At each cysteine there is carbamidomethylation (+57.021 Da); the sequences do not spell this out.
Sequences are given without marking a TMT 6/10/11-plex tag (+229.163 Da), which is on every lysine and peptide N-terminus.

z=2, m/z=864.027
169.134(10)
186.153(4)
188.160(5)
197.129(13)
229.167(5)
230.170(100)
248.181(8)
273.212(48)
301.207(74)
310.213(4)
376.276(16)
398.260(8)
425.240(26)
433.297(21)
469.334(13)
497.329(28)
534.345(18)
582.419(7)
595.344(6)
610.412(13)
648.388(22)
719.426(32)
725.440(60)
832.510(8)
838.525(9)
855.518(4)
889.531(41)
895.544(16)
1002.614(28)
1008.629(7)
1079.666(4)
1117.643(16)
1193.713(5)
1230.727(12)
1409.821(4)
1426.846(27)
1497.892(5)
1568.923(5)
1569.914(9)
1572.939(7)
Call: APVIDIGIANTGK
Chance of being right: 0.99
Chemical formula: C72[13C]8H137N17[15N]2O22; Calculated monoisotopic mass: 1726.0395 Da; Matched intensity: 94%; Bonds covered: 12 of 12; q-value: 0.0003; Protein: Transducin beta-like protein 2 (TBL2, Q9Y4P3); Location: 189-201
Peaks accounted for: int. PV-CO at 169.13; int. PV at 197.13; tag ion at 230.17; a(1) at 273.21; b(1) at 301.21; int. PVI at 310.21; y(1) at 376.28; b(2) at 398.26; int. PVID at 425.24; y(2) at 433.30; a(3) at 469.33; b(3) at 497.33; y(3) at 534.35; a(4) at 582.42; int. PVIDIG at 595.34; b(4) at 610.41; y(4) at 648.39; y(5) at 719.43; b(5) at 725.44; y(6) at 832.51; b(6) at 838.53; precursor-NH3++ at 855.52; y(7) at 889.53; b(7) at 895.54; y(8) at 1002.61; b(8) at 1008.63; b(9) at 1079.67; y(9) at 1117.64; b(10) at 1193.71; y(10) at 1230.73; y(12)-NH3 at 1409.82; y(12) at 1426.85

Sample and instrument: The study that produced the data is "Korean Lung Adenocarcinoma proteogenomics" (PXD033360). The biological material was derived from Homo sapiens. Sample details: material: lung tissue; clinical group: never-smoker lung adenocarcinoma without EGFR or ALK alteration; extract: tryptic peptides, high-pH reversed-phase fraction, global proteome; fraction: 14. Proteolysis was carried out with trypsin. Spectra from Q Exactive, fragmentation method HCD.